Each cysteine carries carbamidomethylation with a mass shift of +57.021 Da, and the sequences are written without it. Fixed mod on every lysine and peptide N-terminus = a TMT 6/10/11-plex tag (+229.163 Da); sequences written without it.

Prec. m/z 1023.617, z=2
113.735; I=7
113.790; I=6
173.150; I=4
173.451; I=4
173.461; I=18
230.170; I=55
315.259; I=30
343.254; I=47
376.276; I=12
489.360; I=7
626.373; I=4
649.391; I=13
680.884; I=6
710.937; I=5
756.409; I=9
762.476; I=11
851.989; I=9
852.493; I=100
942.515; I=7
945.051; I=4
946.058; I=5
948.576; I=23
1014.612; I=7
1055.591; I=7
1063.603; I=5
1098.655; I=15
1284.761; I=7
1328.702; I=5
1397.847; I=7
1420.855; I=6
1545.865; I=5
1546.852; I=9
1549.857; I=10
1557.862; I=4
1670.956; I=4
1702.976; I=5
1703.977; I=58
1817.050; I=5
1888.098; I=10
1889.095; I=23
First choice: IPGEKDSVICLK
Confidence: 99%
Theoretical neutral mass: 2045.2163 Da; Share of listed intensity explained: 74%; Backbone bonds with an ion: 8 of 11; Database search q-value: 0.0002; From protein: Complement decay-accelerating factor (CD55, P08174); Position in protein: 72-83; Species: Homo sapiens; Observed mass: 2045.219 Da
Fragment ions: 230.170 [cleaved tag], 315.259 [a1], 343.254 [b1], 376.276 [y1], 489.360 [y2], 626.373 [b4], 649.391 [y3], 710.937 [y8^2], 756.409 [int PGEKD], 762.476 [y4], 852.493 [y11^2], 948.576 [y6], 1014.612 [precursor-18^2], 1063.603 [y7], 1098.655 [b6], 1284.761 [b8], 1397.847 [b9], 1420.855 [y8], 1557.862 [b10], 1670.956 [b11], 1703.977 [y11]

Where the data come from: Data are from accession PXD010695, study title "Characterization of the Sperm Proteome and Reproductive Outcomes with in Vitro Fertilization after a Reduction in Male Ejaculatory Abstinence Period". Taxonomy: Homo sapiens. The digest was prepared with trypsin. The measurements used Orbitrap Fusion as the mass spectrometer and HCD for fragmentation.